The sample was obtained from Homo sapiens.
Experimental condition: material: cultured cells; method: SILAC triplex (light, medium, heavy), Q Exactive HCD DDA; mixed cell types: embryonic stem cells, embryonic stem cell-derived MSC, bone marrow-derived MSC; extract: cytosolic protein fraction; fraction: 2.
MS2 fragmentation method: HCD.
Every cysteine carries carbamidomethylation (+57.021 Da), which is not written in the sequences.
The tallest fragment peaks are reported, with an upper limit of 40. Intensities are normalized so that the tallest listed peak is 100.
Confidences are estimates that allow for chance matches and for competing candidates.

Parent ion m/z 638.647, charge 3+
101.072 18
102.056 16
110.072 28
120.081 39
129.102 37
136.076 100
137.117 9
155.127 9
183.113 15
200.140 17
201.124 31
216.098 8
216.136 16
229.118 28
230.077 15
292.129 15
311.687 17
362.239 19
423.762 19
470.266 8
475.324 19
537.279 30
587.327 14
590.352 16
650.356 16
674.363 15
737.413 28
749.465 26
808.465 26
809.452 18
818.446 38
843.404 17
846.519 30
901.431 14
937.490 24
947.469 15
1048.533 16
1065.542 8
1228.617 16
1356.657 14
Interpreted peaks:
| m/z | ion |
|---|---|
| 101.072 | Q immonium |
| 102.056 | E immonium |
| 120.081 | F immonium |
| 129.102 | y1-H2O |
| 136.076 | Y immonium |
| 201.124 | a2 |
| 216.098 | int(SQ) |
| 216.136 | int(SK) |
| 229.118 | b2 |
| 230.077 | int(DN) |
| 292.129 | int(YQ) |
| 362.239 | y3 |
| 475.324 | y4 |
| 590.352 | y5 |
| 737.413 | y6 |
| 808.465 | y7 |
| 843.404 | y15^2+ |
| 937.490 | y8 |
| 1048.533 | y9-NH3 |
| 1065.542 | y9 |
| 1228.617 | y10 |
| 1356.657 | y12 |
Best candidate: IDNSQGAYQEAFDISKK [near certain]
Molecular formula: C83H128N22O30
Monoisotopic mass: 1912.9167 Da
Protein: 14-3-3 protein theta (YWHAQ, P27348)
Location: 142-158
Precursor neutral mass: 1912.919 Da